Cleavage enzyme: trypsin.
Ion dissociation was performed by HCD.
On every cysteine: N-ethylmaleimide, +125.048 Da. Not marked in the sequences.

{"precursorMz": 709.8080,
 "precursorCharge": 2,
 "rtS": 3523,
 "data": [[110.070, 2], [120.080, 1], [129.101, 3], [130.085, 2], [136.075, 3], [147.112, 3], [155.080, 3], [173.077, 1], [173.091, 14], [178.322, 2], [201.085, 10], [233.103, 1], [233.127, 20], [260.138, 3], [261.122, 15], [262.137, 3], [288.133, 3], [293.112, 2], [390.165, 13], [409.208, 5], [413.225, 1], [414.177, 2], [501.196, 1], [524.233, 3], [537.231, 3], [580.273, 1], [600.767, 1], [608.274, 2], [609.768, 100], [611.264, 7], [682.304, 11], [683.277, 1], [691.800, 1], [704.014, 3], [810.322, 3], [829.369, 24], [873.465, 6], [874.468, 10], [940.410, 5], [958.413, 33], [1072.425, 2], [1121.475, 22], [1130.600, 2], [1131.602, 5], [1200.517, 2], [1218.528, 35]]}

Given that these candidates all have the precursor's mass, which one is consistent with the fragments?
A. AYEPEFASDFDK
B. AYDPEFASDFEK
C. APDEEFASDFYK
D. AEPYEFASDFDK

Answer: D
Matched b and y ions per candidate: 8 for A, 1 for B, 1 for C and 12 for D.

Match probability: 99%
Marked peaks: 609.768 = y10^2, 1218.528 = y10, 958.413 = y8, 829.369 = y7, 1121.475 = y9, 233.127 = PY-CO internal, 261.122 = PY internal, 173.091 = a2, 390.165 = EPY internal, 682.304 = y6, 201.085 = b2, 611.264 = y5, 409.208 = y3, 940.410 = y8-H2O, 147.112 = y1, 136.075 = imm Y, 262.137 = y2, 537.231 = PYEF internal, 129.101 = y1-H2O, 524.233 = y4, 293.112 = YE internal, 130.085 = y1-NH3, 1200.517 = y10-H2O, 120.080 = imm F, 600.767 = y10-H2O^2